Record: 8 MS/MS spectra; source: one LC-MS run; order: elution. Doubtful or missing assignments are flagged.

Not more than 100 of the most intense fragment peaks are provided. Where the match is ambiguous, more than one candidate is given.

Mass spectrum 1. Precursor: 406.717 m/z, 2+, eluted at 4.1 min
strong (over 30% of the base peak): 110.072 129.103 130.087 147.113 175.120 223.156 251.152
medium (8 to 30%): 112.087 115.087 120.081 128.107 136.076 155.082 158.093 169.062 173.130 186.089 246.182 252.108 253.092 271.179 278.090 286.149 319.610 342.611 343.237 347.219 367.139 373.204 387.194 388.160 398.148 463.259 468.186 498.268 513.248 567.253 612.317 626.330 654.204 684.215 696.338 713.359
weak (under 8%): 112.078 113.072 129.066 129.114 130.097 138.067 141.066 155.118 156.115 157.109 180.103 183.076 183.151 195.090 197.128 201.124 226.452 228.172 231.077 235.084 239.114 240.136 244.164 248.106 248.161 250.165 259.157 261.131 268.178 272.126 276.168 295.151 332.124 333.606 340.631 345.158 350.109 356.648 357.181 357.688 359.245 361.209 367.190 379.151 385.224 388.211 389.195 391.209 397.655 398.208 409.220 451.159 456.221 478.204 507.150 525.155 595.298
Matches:
1. VTNHDVK	90%
Mods: none
Calculated mass: 811.4188 Da
Share of listed intensity explained: 37%
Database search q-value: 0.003
Ion assignments: 110.072 Imm-H, 129.103 y1-H2O, 130.087 y1-NH3, 147.113 y1, 173.130 a2, 201.124 b2, 228.172 y2-H2O, 246.182 y2, 357.181 y6 2+, 361.209 y3, 367.139 int. NHD, 398.208 precursor-NH3 2+, 468.186 int. TNHD, 498.268 y4, 567.253 b5, 612.317 y5, 696.338 y6-NH3, 713.359 y6

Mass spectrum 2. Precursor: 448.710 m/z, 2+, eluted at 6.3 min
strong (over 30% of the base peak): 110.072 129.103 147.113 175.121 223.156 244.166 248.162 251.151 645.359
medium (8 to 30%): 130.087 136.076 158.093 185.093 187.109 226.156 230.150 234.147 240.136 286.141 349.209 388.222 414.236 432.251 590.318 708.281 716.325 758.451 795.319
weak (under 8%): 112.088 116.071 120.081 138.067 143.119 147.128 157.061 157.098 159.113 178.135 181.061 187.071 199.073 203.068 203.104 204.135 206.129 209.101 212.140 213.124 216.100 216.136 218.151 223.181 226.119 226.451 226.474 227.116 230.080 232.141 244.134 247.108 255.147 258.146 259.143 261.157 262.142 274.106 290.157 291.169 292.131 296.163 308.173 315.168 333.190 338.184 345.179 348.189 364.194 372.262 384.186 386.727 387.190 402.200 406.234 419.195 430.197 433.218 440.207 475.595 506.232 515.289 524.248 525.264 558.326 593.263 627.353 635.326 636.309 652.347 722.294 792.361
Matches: unassigned

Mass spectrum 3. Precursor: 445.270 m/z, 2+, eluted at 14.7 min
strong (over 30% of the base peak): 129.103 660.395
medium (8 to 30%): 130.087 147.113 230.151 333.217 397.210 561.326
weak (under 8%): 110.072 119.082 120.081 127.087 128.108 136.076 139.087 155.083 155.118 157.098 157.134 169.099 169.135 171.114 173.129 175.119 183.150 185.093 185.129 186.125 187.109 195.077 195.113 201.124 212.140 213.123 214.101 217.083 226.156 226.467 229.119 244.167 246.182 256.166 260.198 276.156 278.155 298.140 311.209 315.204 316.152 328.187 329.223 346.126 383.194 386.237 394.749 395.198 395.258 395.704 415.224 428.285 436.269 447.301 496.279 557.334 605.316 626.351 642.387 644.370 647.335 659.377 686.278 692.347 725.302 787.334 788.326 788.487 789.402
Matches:
1. TKVDISVK	90%
Mods: none
Calculated mass: 888.5280 Da
Share of listed intensity explained: 74%
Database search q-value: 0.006
Ion assignments: 129.103 y1-H2O, 130.087 y1-NH3, 147.113 y1, 169.099 int. SV-H2O, 173.129 int. IS-CO, 187.109 int. SV, 201.124 int. IS, 212.140 b2-H2O, 213.123 b2-NH3, 229.119 int. DI, 230.151 b2, 246.182 y2, 298.140 int. DIS-H2O, 311.209 b3-H2O, 315.204 y3-H2O, 316.152 int. DIS, 328.187 int. VDI, 329.223 b3, 333.217 y3, 386.237 y7-NH3 2+, 394.749 y7 2+, 415.224 int. VDIS, 428.285 y4-H2O, 436.269 precursor-H2O 2+, 557.334 b5, 561.326 y5, 626.351 b6-H2O, 642.387 y6-H2O, 644.370 b6, 660.395 y6, 788.487 y7

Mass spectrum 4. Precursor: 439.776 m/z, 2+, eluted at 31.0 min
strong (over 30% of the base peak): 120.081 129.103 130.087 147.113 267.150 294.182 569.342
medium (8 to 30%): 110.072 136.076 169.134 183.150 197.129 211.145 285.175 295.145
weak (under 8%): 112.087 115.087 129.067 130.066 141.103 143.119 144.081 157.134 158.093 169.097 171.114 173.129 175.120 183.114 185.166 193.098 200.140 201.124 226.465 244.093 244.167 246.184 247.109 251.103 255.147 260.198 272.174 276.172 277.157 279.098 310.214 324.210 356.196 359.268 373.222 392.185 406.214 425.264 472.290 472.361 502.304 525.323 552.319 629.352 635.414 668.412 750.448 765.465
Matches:
1. LPVPVTPR	99%
Mods: none
Calculated mass: 877.5385 Da
Share of listed intensity explained: 29%
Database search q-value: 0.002
Ion assignments: 112.087 Imm-R-NH3, 158.093 y1-NH3, 175.120 y1, 183.150 a2, 211.145 b2, 255.147 y2-NH3, 272.174 y2, 276.172 y5-H2O 2+, 285.175 y5 2+, 294.182 int. PVP, 310.214 b3, 356.196 y3-NH3, 373.222 y3, 472.290 y4, 552.319 y5-NH3, 569.342 y5, 668.412 y6, 765.465 y7

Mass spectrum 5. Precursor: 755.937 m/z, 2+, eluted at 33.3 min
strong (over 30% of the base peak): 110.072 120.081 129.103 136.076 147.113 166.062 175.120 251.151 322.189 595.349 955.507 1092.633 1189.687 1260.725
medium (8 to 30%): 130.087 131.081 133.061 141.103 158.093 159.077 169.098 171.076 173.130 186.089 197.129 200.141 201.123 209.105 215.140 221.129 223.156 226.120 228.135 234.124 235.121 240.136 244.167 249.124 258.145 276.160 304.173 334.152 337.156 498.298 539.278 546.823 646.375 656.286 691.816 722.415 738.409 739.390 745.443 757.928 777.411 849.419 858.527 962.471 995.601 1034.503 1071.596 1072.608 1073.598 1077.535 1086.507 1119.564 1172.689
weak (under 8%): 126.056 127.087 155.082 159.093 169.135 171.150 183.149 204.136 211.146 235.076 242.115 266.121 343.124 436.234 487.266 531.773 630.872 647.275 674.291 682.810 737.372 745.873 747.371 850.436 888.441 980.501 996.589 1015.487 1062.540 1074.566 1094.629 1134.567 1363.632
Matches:
1. IHAPPHIVWSVVR	99%
Mods: none
Calculated mass: 1509.8569 Da
Share of listed intensity explained: 40%
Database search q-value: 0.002
Ion assignments: 110.072 Imm-H, 158.093 y1-NH3, 159.093 Imm-W, 175.120 y1, 223.156 a2, 251.151 b2, 304.173 b3-H2O, 322.189 b3, 498.298 y8 2+, 546.823 y9 2+, 595.349 y10 2+, 630.872 y11 2+, 646.375 y5, 745.443 y6, 858.527 y7, 995.601 y8, 1092.633 y9, 1189.687 y10, 1260.725 y11

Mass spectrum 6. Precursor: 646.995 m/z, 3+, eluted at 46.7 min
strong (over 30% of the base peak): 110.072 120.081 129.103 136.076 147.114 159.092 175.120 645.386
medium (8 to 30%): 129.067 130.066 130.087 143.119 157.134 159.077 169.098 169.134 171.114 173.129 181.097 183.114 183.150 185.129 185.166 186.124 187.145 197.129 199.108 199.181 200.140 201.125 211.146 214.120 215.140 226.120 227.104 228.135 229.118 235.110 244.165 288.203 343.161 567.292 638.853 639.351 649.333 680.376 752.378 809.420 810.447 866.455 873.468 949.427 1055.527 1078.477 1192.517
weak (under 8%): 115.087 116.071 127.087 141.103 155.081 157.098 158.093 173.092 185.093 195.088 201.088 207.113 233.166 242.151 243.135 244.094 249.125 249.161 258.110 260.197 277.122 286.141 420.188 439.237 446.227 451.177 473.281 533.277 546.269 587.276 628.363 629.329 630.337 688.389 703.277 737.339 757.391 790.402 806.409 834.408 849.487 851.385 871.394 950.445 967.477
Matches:
1. SLVHGSVEYTWLQTYR	90%
Mods: none
Calculated mass: 1937.9636 Da
Share of listed intensity explained: 25%
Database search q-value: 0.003
Ion assignments: 110.072 Imm-H, 136.076 Imm-Y, 158.093 y1-NH3, 159.092 Imm-W, 173.129 a2, 175.120 y1, 183.114 b2-H2O, 201.125 b2, 439.237 y3, 567.292 y4, 680.376 b7, 809.420 b8, 866.455 y6, 1055.527 b10-H2O

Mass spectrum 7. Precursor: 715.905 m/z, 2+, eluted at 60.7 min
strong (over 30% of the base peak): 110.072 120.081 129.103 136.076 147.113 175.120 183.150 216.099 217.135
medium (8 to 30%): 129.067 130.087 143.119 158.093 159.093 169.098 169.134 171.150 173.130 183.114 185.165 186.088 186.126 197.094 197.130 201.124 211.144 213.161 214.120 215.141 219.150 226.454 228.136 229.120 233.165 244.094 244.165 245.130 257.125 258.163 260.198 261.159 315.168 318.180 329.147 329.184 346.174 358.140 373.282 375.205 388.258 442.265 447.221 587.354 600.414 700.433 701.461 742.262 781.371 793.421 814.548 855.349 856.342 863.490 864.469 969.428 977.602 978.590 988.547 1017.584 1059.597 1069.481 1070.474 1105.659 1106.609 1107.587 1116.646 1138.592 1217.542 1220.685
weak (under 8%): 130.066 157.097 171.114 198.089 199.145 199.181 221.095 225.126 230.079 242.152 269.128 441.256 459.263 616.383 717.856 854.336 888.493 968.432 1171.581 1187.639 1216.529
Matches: unassigned

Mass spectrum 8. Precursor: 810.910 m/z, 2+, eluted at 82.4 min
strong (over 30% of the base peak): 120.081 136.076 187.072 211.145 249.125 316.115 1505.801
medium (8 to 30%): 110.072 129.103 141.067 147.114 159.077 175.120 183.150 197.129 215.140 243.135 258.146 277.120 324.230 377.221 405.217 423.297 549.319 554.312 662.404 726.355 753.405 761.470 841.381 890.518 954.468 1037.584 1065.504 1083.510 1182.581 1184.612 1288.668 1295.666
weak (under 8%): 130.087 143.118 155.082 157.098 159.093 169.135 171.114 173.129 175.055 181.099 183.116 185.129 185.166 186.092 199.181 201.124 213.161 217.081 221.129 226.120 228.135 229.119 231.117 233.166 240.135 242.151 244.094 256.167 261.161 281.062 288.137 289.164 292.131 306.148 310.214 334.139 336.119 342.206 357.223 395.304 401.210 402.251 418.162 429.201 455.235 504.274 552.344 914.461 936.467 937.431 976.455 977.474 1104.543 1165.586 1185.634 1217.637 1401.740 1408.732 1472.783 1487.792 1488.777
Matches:
1. YGDTFFEVIFIGGR	95%
Mods: none
Calculated mass: 1619.7984 Da
Share of listed intensity explained: 19%
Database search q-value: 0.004
Ion assignments: 120.081 Imm-F, 136.076 Imm-Y, 175.120 y1, 289.164 y3, 336.119 b3, 402.251 y4, 549.319 y5, 662.404 y6, 761.470 y7, 890.518 y8, 1037.584 y9

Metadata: Protein digestion was performed with trypsin. The peptide ions were fragmented by HCD.